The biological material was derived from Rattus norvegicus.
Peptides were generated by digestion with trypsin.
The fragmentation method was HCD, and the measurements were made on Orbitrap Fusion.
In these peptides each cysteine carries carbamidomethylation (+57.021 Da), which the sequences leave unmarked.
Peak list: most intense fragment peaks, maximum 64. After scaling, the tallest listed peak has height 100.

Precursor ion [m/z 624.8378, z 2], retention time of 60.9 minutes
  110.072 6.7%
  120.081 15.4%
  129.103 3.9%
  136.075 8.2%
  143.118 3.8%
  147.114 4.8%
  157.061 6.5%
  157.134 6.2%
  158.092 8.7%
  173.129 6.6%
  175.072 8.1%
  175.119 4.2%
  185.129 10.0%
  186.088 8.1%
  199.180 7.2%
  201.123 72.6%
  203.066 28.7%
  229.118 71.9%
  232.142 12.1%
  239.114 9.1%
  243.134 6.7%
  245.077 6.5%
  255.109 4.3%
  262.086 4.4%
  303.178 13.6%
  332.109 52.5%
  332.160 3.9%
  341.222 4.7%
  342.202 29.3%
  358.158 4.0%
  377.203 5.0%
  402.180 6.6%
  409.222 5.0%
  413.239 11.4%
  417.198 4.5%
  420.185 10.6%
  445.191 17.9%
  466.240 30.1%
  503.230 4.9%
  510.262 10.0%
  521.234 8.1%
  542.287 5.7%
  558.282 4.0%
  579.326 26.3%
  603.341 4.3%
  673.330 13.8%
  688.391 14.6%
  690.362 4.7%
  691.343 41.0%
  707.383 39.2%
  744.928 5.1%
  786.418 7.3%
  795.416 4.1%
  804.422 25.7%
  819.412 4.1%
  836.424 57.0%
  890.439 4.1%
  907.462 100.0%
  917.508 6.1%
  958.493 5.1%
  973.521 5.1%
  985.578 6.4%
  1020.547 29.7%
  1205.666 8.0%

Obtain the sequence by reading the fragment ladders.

A precursor at m/z 624.8378 with charge 2+ means a neutral mass of 1247.661 Da.

y ladder from the C-terminus, baseline water + proton = 19.018:
y1 175.119: +156.101 = R
y2 232.142: +57.023 = G
y3 303.178: +71.036 = A
y4 466.240: +163.062 = Y
y5 579.326: +113.086 = L/I
y6 707.383: +128.057 = Q
y7 836.424: +129.041 = E
y8 907.462: +71.038 = A
y9 1020.547: +113.085 = L/I
End of the y ladder to MH+: 228.12 = a gap that may be D + L/I, or E + V (this step gives no order)

Reading from the N-terminal end, the b series starts at a proton (1.007):
b2 229.118: +228.111 = a gap that may be D + L/I, or E + V, or M + P (this step gives no order)
b3 342.202: +113.084 = L/I
b4 413.239: +71.037 = A
b5 542.287: +129.048 = E

The steps fix [gap 228.111]LAEQLYAGR, where a mass stands for residues that they leave open. Each L may be isoleucine.

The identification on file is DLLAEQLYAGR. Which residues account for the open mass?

The gap of 228.111 is DL, calculated 228.111.
Total: 1247.651 Da calculated, 1247.661 Da from the precursor.

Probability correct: 90%
Fragment ions:
907.46: y8
201.12: a2
229.12: b2
836.42: y7
707.38: y6
466.24: y4
1020.55: y9
342.20: b3
579.33: y5
303.18: y3
232.14: y2
413.24: b4
185.13: LA internal
158.09: y1-NH3
136.08: imm. Y
157.13: LA-CO internal
542.29: b5
690.36: y6-NH3
175.12: y1
890.44: y8-NH3